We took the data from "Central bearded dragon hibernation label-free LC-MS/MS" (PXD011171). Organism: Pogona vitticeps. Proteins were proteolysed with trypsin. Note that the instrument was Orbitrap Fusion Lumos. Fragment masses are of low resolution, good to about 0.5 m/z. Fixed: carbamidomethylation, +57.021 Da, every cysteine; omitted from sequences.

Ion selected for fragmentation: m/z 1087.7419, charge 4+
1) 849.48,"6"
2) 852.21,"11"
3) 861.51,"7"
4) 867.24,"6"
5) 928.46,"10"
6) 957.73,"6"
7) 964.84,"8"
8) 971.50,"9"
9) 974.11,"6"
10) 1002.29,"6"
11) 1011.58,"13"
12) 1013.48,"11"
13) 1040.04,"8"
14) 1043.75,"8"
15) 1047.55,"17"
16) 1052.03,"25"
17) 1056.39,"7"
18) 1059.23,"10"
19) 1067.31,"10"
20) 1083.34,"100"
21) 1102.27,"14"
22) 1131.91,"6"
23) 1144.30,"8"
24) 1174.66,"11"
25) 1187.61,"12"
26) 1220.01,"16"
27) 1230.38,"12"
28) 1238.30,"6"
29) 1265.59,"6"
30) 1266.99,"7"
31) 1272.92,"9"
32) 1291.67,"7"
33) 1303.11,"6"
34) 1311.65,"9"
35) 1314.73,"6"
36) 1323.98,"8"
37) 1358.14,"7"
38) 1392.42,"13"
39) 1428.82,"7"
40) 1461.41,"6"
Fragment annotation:
ion	m/z
y11	1174.66
y12 +H	1311.65
y18²⁺	971.50
y19²⁺ +H	1040.04
y24²⁺	1323.98
y25²⁺ +H	1392.42
y29³⁺	1102.27
b13	1428.82
b15²⁺ +HH	852.21
b19²⁺	1067.31
b27³⁺	1013.48
prec-H2O⁴⁺	1083.34
Putative peptide: SGPGQQHHQSQQQHHSSQQHHSSLSQQHQQQQQGSGGEK
Confidence: fairly confident, 90%
Lower-ranked matches: nothing close
Modifications: none
Monoisotopic mass: 4346.9395 Da
Cleavages seen: 9 of 38
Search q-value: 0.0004
Protein match: Splicing factor, proline- and glutamine-rich isoform X1 (SFPQ, A0A6J0UV14)
Residues: 233-271
Species: Pogona vitticeps
Observed mass: 4346.938 Da
Residues the ladder does not order: S1-S10, S16-Q19, S22-Q27, Q29-K39